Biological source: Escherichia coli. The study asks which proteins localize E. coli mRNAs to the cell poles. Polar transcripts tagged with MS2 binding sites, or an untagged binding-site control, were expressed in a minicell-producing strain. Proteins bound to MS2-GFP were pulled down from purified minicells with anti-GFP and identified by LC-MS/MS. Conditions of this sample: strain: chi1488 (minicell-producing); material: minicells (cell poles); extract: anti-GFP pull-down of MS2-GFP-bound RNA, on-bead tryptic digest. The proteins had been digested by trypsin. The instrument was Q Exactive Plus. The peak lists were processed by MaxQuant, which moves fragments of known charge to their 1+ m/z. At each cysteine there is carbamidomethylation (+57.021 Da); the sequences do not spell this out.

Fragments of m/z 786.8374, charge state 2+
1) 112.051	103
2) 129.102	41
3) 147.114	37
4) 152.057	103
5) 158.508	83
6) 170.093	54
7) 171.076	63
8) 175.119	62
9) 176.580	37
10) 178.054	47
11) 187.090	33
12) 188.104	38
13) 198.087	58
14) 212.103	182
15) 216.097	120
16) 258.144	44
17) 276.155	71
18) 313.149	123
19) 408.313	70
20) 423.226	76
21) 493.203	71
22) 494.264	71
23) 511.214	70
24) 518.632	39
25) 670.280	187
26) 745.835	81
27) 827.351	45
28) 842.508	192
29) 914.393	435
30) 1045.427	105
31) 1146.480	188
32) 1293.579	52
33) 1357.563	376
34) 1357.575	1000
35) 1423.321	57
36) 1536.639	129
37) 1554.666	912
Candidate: QSPNTMSDM[Oxidation]AAFEK
Probability correct: 99%
Lower-ranked matches: nothing close
Formula: C64H101N17O25S2 | Monoisotopic mass: 1571.6596 Da | Intensity explained: 54% | Bond coverage: 10 of 13 | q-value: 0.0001 | Species: Escherichia coli | Neutral mass: 1571.660 Da | Order not shown by the fragments: Q1-S2, D8-A10
Identified fragments: 147.11: y(1) | 276.16: y(2) | 423.23: y(3) | 494.26: y(4) | 827.35: y(7) | 914.39: y(8) | 1045.43: y(9) | 1146.48: y(10) | 1357.58: y(12) | 216.10: b(2) | 313.15: b(3) | 129.10: y(1)-H2O | 258.14: y(2)-H2O | 1293.58: y(12)-CH4SO | 670.28: y(12)-H2O++ | 198.09: b(2)-H2O | 511.21: b(5)-NH3 | 188.10: a(2) | 212.10: internal-PN